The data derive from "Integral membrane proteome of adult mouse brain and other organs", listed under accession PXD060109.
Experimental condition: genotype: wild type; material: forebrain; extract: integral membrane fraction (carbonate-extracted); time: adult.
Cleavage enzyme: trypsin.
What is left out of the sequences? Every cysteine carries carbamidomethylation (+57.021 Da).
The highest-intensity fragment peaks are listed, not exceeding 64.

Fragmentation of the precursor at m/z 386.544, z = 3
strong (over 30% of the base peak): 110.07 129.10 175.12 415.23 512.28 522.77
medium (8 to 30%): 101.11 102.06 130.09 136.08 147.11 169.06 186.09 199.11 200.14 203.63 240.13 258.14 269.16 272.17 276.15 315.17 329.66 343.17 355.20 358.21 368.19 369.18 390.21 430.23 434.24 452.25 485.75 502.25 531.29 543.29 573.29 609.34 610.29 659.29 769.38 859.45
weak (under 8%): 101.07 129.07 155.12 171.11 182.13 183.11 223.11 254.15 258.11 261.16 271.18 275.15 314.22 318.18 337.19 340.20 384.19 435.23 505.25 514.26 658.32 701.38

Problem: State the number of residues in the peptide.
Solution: It contains 11 residues.

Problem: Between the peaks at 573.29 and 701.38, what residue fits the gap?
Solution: Here the gap is 128.09, a match for lysine (K) with its residue mass of 128.09.

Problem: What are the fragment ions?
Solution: y1 147.11 | y2 276.15 | y4 502.25 | y5 573.29 | y6 701.38 | y8 859.45 | y8(2+) 430.23 | y10(2+) 522.77 | b2 171.11 | y1-H2O 129.10 | y1-NH3 130.09 | y2-H2O 258.14 | y9-NH3(2+) 485.75 | y10-NH3(2+) 514.26 | a3 271.18 | int GTKA 358.21 | int QGTK 415.23 | imm(Q) 101.07 | imm(K) 101.11 | imm(E) 102.06

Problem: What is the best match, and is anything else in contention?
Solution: IGQGTKAPEEK
Confidence: 0.99

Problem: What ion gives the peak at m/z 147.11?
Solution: Assignment for m/z 147.11: y1, i.e. the last residue (K), charge 1+.